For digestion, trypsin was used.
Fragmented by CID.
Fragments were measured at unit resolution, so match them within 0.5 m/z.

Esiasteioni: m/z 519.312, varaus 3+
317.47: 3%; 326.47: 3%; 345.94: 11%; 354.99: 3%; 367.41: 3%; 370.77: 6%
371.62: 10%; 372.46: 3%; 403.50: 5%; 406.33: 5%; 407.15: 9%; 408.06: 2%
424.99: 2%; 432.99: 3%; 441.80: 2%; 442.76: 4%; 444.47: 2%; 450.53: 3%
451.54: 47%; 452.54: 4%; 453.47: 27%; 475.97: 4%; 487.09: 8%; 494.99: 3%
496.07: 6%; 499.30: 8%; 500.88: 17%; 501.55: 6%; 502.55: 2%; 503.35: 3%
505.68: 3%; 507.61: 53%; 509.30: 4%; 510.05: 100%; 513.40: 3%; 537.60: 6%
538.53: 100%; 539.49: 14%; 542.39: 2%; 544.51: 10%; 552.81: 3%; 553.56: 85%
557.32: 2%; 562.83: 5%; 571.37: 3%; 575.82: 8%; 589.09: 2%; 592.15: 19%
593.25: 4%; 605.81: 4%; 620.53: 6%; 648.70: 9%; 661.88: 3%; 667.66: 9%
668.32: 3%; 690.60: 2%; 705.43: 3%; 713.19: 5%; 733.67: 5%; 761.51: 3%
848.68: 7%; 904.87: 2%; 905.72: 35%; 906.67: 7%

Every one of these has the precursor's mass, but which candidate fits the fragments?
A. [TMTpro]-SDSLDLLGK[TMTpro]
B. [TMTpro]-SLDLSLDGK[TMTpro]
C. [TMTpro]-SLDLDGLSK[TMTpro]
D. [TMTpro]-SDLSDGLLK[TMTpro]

C, that is, [TMTpro]-SLDLDGLSK[TMTpro]. The matched b and y ions number 4 for A, 4 for B, 9 for C and 5 for D.

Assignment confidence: 0.99
Peaks accounted for:
m/z 451.54: y1
m/z 538.53: y2
m/z 354.99: y4^2
m/z 620.53: b3
m/z 733.67: b4
m/z 848.68: b5
m/z 905.72: b6
m/z 453.47: b6^2
m/z 510.05: b7^2
m/z 553.56: b8^2
m/z 345.94: y4-H2O^2
m/z 500.88: b7-H2O^2
m/z 544.51: b8-H2O^2
m/z 452.54: y1 M+1
m/z 539.49: y2 M+1
m/z 906.67: b6 M+1